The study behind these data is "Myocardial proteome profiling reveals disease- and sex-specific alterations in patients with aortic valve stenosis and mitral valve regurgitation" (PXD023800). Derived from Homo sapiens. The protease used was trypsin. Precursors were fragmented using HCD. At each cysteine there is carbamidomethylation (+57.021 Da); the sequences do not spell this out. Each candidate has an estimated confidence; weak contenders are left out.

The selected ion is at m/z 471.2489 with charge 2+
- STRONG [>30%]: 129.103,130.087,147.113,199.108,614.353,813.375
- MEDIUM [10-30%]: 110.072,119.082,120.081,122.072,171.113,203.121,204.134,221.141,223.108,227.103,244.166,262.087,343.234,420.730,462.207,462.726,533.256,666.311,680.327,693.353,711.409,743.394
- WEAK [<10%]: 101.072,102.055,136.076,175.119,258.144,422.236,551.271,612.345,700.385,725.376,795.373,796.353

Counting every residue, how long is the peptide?
9 residues long.

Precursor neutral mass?
The calculation (m/z − 1.00728) × 2 returns 940.483 Da.

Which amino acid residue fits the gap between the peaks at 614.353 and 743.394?
The spacing of 129.041 matches glutamate (E), whose residue mass is 129.043.

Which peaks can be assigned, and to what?
y1 +K at 147.11; y3 +PV at 343.23; y6 +PSS at 614.35; y7 +E at 743.39; y8(2+) +P at 420.73; b2 +TP at 199.11; y1-H2O at 129.10; y1-NH3 at 130.09; y7-H2O at 725.38; a2 at 171.11; Imm-E at 102.06

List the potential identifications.
- TPEPSSPVK: probable

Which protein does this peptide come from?
Myopalladin (MYPN, Q86TC9), residues 639 to 647.